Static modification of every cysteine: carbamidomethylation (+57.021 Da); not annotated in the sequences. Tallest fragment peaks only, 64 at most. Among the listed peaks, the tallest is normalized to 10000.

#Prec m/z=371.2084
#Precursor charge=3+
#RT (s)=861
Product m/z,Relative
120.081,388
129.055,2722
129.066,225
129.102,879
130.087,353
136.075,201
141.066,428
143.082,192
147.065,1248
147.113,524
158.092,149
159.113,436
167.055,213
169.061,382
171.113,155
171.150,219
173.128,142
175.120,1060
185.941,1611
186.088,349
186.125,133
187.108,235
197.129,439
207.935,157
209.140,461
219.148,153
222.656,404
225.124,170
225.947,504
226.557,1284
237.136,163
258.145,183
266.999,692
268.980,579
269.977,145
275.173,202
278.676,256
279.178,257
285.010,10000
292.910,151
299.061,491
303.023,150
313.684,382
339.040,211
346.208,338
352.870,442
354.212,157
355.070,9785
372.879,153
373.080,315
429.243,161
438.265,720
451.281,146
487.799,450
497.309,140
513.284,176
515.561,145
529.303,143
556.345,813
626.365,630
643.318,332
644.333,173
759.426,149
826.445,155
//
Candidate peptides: {"VSVAEPPKER": "90%"}
Modifications: none
Elemental formula: C48H82N14O16
Precursor error: +0.0 ppm
Cleavages seen: 5 of 9
Annotation: y1 175.120, y4 529.303, y5 626.365, y5^2 313.684, y7 826.445, b2 187.108, y1-17 158.092, a2 159.113

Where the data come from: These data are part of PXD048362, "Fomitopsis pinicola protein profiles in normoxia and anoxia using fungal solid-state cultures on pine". Source organism: Fomitopsis pinicola. The enzyme used for digestion was trypsin. Spectrometer: Orbitrap Exploris 480.